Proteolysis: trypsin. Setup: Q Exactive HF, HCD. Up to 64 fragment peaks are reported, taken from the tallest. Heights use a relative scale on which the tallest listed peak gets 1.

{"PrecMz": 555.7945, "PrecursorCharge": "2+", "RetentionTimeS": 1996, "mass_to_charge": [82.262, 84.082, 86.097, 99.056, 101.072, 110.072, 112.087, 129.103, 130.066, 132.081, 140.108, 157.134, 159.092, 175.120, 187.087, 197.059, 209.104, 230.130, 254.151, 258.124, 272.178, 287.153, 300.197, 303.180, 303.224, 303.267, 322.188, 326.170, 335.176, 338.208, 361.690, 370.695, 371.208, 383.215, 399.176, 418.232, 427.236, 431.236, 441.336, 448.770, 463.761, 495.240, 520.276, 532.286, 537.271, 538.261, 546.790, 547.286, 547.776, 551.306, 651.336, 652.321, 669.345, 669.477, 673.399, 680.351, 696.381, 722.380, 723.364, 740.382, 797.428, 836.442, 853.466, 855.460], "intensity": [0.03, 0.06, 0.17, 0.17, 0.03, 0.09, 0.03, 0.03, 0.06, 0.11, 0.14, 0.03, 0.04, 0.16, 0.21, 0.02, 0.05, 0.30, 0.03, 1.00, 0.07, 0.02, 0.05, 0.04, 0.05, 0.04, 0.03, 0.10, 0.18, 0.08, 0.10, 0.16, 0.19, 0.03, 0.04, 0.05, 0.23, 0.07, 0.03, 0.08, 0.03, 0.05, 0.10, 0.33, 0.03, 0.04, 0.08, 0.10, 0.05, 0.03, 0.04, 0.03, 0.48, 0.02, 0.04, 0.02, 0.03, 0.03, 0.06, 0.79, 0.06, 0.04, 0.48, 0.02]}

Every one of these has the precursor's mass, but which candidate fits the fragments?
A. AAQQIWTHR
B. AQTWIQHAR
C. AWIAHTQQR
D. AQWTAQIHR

Candidate C.

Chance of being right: 99%
Fragment matches: [(86.097, "immonium L/I"), (101.072, "immonium Q"), (110.072, "immonium H"), (112.087, "immonium R-NH3"), (159.092, "immonium W"), (175.120, "y(1)"), (209.104, "int AH"), (230.130, "a(2)"), (258.124, "b(2)"), (303.180, "y(2)"), (322.188, "int IAH"), (326.170, "y(5)-H2O(2+)"), (335.176, "y(5)(2+)"), (361.690, "y(6)-H2O(2+)"), (370.695, "y(6)(2+)"), (371.208, "b(3)"), (418.232, "y(7)-H2O(2+)"), (427.236, "y(7)(2+)"), (431.236, "y(3)"), (520.276, "y(8)(2+)"), (532.286, "y(4)"), (546.790, "precursor-H2O(2+)"), (547.286, "precursor-NH3(2+)"), (651.336, "y(5)-H2O"), (652.321, "y(5)-NH3"), (669.345, "y(5)"), (680.351, "b(6)"), (740.382, "y(6)"), (836.442, "y(7)-NH3"), (853.466, "y(7)")]